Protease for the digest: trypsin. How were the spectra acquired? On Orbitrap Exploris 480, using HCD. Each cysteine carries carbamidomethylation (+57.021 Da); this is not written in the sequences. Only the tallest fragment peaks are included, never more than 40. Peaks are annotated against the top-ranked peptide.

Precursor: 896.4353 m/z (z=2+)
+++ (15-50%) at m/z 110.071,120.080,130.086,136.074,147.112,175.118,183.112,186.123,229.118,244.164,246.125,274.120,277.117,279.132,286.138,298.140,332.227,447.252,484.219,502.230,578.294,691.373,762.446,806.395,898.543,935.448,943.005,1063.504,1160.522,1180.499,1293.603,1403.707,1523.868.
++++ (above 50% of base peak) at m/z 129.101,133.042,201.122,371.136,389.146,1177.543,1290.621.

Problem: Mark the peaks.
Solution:
129.101,y1-18
130.086,y1-17
133.042,imm C(cam)
147.112,y1
186.123,GK internal
201.122,a2
229.118,b2
246.125,CL-28 internal
274.120,CL internal
332.227,y3
371.136,b3-18
389.146,b3
447.252,y4
484.219,b4-18
502.230,b4
578.294,y5
691.373,y6
806.395,y7
935.448,y8
1063.504,y9
1160.522,y10-17
1177.543,y10
1290.621,y11
1403.707,y12

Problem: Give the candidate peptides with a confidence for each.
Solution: EVCLLNQEDIMDGKK
Assignment confidence: 99%